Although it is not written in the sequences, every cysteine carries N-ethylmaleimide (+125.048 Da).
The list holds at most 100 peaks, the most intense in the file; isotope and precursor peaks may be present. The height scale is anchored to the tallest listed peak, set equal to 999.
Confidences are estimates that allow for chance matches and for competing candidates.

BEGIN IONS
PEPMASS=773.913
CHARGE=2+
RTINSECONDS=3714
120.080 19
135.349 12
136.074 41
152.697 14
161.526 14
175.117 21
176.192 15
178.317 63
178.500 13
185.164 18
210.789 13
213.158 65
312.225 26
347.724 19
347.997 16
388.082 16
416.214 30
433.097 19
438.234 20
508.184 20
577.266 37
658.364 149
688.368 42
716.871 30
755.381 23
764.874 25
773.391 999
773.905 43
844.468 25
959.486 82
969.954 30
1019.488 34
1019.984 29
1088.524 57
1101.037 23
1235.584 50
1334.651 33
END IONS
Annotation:
- y10, 959.486
- b2, 213.158
- y11, 1088.524
- y12, 1235.584
- precursor(2+), 773.905
- y7, 688.368
- y13, 1334.651
- b3, 312.225
- y9, 844.468
- y1, 175.117
- immonium F, 120.080
- a2, 185.164
Ranked matches:
#1 VLVFEDGVSGVQAAR (prob. 99%)
Mods: none
Formula: C68H111N19O22
Share of listed intensity explained: 22%
Backbone bonds with an ion: 7 of 14
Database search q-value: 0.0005
Precursor neutral mass: 1545.811 Da
Residues whose order the peaks leave open: V1-L2, G7-V8, S9-A14

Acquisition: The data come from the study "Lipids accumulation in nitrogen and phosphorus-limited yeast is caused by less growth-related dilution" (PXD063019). Species in the dataset: Yarrowia lipolytica and Rhodotorula toruloides. Conditions of this sample: strain: IFO0880; material: cells; method: label-free data-dependent acquisition, Orbitrap Fusion Lumos. enzyme=trypsin. For these spectra the fragmentation method was HCD.